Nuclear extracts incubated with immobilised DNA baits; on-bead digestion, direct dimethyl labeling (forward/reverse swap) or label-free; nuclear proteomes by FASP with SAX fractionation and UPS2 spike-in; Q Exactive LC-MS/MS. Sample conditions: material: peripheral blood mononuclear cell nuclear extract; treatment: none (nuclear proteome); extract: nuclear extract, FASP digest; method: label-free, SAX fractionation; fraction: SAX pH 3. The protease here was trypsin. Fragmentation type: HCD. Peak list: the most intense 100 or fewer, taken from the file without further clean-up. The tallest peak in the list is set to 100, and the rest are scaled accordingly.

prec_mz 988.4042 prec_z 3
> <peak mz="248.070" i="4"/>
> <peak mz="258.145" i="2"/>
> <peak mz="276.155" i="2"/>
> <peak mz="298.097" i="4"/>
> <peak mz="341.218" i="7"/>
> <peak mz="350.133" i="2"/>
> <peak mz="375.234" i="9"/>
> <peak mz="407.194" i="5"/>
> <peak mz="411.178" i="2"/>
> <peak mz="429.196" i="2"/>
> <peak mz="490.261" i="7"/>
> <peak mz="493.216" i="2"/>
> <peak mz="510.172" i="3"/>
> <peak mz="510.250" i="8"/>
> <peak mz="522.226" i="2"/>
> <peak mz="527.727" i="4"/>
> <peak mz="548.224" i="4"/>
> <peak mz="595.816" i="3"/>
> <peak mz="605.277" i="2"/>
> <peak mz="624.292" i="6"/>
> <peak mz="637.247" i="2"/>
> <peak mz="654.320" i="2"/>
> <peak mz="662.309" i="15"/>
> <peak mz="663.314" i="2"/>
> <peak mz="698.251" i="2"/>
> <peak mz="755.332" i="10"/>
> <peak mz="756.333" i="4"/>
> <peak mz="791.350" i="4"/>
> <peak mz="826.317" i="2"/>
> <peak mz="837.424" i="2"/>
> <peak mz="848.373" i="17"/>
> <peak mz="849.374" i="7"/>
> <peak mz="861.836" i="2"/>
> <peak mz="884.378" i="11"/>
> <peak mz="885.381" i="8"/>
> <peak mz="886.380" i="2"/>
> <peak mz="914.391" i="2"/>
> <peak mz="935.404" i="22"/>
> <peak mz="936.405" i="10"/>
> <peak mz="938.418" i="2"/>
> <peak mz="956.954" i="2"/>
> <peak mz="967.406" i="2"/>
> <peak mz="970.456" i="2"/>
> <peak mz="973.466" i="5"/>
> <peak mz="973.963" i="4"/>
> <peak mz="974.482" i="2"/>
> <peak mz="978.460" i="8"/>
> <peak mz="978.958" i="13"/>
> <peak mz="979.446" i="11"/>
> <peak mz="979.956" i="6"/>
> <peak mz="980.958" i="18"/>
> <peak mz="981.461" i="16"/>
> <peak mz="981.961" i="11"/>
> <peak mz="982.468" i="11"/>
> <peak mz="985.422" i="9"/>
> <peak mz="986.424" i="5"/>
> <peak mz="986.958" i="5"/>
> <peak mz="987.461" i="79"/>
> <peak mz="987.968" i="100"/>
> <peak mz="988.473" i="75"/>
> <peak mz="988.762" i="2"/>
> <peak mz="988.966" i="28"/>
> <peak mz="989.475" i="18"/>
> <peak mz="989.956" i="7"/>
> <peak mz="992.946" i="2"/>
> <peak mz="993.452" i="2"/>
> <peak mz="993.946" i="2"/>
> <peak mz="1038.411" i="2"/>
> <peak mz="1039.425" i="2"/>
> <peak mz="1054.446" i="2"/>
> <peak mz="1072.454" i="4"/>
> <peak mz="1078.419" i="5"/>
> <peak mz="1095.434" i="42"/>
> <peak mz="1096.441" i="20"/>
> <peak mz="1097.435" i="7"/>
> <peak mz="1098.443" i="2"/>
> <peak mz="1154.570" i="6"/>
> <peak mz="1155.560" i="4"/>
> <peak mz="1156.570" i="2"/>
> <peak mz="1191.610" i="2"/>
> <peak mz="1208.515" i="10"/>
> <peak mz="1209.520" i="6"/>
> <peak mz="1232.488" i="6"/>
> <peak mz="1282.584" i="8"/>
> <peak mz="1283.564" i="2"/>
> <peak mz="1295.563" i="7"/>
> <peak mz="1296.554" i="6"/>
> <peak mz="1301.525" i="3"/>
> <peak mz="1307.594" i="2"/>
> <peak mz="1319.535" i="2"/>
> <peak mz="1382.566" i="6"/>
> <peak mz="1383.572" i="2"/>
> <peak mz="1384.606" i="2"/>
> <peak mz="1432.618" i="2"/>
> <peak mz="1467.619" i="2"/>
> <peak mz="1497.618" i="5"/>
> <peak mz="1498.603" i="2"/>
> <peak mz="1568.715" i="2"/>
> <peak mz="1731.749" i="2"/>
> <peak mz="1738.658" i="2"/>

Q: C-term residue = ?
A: That is arginine (R).

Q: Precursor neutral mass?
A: Evaluating 3 × (m/z − 1.00728) gives 2962.191 Da.

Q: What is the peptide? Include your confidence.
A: HC(cam)LVNMETSC(cam)SFDSSIC(cam)SGEGDDSLR
Est. probability: 99%
Competing matches: none in contention

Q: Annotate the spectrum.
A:
y_3 375.234
y_4 490.261
y_5 605.277
y_6 662.309
y_7 791.350
y_8 848.373
y_9 935.404
y_10 1095.434
y_10 2+ 548.224
y_11 1208.515
y_12 1295.563
y_13 1382.566
y_14 1497.618
b_2 298.097
b_3 411.178
b_4 510.250
b_5 624.292
b_6 755.332
b_7 884.378
b_8 985.422
b_8 2+ 493.216
b_9 1072.454
b_10 1232.488
b_11 1319.535
y_10-NH3 1078.419
b_8-H2O 967.406
b_9-H2O 1054.446
b_9-H2O 2+ 527.727
b_11-H2O 1301.525
b_14-NH3 2+ 826.317
b_15-NH3 1738.658
int SC(cam) 248.070
int SFD 350.133
y_6 isotope 663.314
b_6 isotope 756.333
y_8 isotope 849.374
b_7 isotope 885.381
b_7 2nd isotope 886.380
y_9 isotope 936.405
b_8 isotope 986.424
y_10 isotope 1096.441
y_11 isotope 1209.520
y_13 isotope 1383.572

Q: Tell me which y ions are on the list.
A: y3, y4, y5, y6, y7, y8, y9, y10, y11, y12, y13 and y14.